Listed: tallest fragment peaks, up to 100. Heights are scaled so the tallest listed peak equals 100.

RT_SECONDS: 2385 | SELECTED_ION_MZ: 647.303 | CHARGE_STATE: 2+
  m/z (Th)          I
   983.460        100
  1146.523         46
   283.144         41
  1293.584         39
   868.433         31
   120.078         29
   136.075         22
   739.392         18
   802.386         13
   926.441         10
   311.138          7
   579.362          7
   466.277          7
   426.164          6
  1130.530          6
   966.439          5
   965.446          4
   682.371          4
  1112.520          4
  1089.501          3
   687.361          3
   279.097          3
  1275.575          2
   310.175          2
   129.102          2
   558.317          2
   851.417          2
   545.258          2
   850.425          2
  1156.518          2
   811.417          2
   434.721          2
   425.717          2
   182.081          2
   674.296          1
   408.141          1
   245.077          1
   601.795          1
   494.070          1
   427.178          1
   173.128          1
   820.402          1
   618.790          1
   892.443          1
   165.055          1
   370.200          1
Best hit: GFYDECLRKY - 90%
Mods: none; Formula: C59H84N14O17S; Monoisotopic mass: 1292.5860 Da; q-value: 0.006; Neutral mass: 1292.591 Da; Order not fixed by the main ion series: none
Annotation: 136.075 immonium Y, 182.081 y(1), 310.175 y(2), 466.277 y(3), 545.258 y(8)^2+, 579.362 y(4), 618.790 y(9)^2+, 682.371 y(5), 811.417 y(6), 926.441 y(7), 1089.501 y(8), 1112.520 b(9)

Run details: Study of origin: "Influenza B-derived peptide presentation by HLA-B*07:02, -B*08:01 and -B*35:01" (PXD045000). Species of origin: Homo sapiens. The sample: strain: C1R.B*35:01; material: B-lymphoblastoid cells; genotype: transfected with HLA-B*35:01; treatment: uninfected; extract: HLA class I peptides immunopurified with W6/32 antibody; fraction: pool 7. The peptides went into the measurement without being digested by a protease. Data were collected on Q Exactive.